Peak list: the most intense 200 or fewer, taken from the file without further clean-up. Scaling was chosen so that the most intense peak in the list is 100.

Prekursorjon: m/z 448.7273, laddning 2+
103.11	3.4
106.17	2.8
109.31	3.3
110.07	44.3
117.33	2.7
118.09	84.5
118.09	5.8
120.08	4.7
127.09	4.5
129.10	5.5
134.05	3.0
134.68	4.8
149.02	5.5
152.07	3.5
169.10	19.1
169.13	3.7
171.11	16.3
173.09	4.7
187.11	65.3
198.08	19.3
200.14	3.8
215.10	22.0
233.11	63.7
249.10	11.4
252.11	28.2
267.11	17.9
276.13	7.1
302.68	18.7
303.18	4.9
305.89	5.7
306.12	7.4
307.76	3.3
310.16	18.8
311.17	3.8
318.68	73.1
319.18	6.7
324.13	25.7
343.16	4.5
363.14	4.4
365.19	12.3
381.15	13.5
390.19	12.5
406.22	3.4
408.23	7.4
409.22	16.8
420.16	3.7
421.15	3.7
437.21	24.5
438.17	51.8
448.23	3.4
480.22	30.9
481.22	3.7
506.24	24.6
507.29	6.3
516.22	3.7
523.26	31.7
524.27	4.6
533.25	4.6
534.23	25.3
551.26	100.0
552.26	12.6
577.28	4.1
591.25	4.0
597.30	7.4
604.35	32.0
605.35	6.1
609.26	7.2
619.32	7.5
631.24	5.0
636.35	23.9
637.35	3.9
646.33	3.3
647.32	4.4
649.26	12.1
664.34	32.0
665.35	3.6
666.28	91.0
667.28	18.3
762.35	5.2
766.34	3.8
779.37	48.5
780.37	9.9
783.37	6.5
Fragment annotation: 118.09 [y1] | 233.11 [y2] | 597.30 [y5] | 783.37 [y7] | 171.11 [b2] | 437.21 [b4] | 551.26 [b5] | 276.13 [b5 2+] | 664.34 [b6] | 779.37 [b7] | 390.19 [b7 2+] | 215.10 [y2-H2O] | 766.34 [y7-NH3] | 533.25 [b5-H2O] | 534.23 [b5-NH3] | 646.33 [b6-H2O] | 647.32 [b6-NH3] | 762.35 [b7-NH3] | 409.22 [a4] | 523.26 [a5] | 636.35 [a6] | 306.12 [int. GEH-H2O] | 324.13 [int. GEH] | 343.16 [int. NID] | 363.14 [int. EHN-H2O] | 365.19 [int. HNI] | 381.15 [int. EHN] | 438.17 [int. GEHN] | 480.22 [int. HNID] | 110.07 [Imm-H] | 481.22 [int. HNID iso1] | 524.27 [a5 iso1] | 552.26 [b5 iso1] | 637.35 [a6 iso1] | 665.35 [b6 iso1] | 780.37 [b7 iso1]
Best hit: LGEHNIDV, probability 0.99
Elemental formula: C38H61N11O14
Explained intensity: 56%
Backbone bonds with an ion: 7 of 7
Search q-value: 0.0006
Taxon: Sus scrofa
Stretches of unproven order: none

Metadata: organism=Homo sapiens. Sample conditions: material: cerebrospinal fluid. Cleavage enzyme: trypsin. MS used: Q Exactive HF.